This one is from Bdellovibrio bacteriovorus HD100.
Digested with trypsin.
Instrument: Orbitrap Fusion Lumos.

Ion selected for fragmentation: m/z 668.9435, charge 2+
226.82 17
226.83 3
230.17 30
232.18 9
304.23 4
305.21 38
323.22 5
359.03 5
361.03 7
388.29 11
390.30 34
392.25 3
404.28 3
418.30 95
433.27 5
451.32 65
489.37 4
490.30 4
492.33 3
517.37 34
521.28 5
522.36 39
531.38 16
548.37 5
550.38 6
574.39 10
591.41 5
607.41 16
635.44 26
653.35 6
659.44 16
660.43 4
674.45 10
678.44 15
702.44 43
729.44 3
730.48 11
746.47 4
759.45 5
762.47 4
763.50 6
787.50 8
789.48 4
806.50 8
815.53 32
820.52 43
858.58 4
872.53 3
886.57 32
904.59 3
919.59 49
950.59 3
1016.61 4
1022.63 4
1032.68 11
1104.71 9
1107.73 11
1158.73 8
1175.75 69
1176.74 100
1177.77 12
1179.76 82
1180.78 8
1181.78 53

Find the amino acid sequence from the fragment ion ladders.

Precursor m/z 668.9435 at 2+ works out to 1335.872 Da neutral mass.

y ions, from the C-terminus, starting at water plus a proton (19.018):
y1 451.32: +432.30 = K(+304.21)
y2 522.36: +71.04 = A
y3 635.44: +113.08 = L/I
y4 763.50: +128.06 = Q
y5 820.52: +57.02 = G
y6 919.59: +99.07 = V
From the final y ion to the whole peptide (MH+): 417.29 = L/I with the terminal +304.21

b ladder, read from the N-terminal end, beginning with a proton (1.007):
b1 418.30: +417.29 = L/I with the terminal +304.21
b2 517.37: +99.07 = V
b3 574.39: +57.02 = G
b4 702.44: +128.05 = Q
b5 815.53: +113.09 = L/I
b6 886.57: +71.04 = A
MH+ less water exceeds the last b ion by 432.30, corresponding to K(+304.21)

[+304.2071]-LVGQIAK[+304.2071] matches; calculated mass 1335.874 Da. Caveat: nothing in these steps tells L from I.

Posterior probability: 0.99
Explained peaks: 451.32 y1+, 522.36 y2+, 635.44 y3+, 763.50 y4+, 820.52 y5+, 919.59 y6+, 418.30 b1+, 517.37 b2+, 574.39 b3+, 702.44 b4+, 815.53 b5+, 886.57 b6+, 746.47 y4-NH3+, 390.30 a1+, 489.37 a2+, 674.45 a4+, 858.58 a6+, 660.43 precursor-NH3++, 305.21 cleaved tag